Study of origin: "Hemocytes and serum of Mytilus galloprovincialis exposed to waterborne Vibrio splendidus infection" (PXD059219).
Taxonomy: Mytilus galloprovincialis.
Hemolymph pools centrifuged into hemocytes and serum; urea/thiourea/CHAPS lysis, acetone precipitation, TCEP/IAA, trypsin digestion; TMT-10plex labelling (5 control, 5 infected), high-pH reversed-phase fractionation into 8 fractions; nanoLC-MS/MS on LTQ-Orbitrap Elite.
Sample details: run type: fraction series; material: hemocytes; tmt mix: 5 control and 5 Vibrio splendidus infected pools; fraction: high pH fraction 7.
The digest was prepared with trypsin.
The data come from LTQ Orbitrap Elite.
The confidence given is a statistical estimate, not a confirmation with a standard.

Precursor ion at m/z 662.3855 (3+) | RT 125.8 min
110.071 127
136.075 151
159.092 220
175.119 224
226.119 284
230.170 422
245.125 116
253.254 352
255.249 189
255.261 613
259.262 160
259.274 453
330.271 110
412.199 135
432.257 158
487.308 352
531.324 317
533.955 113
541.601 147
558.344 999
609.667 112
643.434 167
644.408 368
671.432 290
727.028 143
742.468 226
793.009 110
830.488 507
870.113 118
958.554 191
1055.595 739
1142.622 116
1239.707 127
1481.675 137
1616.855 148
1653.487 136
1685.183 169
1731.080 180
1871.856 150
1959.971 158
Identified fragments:
imm. W 159.092
y1+ 175.119
int. PQ 226.119
tag ion 230.170
y2-NH3+ 245.125
a1+ 330.271
int. PQW 412.199
y4+ 432.257
b2+ 487.308
y5+ 531.324
b3+ 558.344
a4+ 643.434
y6+ 644.408
b4+ 671.432
b5+ 742.468
y7+ 830.488
y8+ 958.554
y9+ 1055.595
y10+ 1142.622
Best hit: K(+229.16)EALATSPQWLVGLSR
Estimated confidence: 0.90
Alternative assignments: (+229.16)-KEALATSPQWLVGLSR, 0.05
The site of the modification is ambiguous.
Modified residues: a TMT 6/10/11-plex tag on K1
Chemical formula: C87[13C]4H150N23[15N]O25
Calculated monoisotopic mass: 1984.1309 Da
Error: +1.9 ppm
Backbone bonds with an ion: 12 of 15
Protein's organism: Mytilus galloprovincialis
Order taken from the database: K1-E2, G13-S15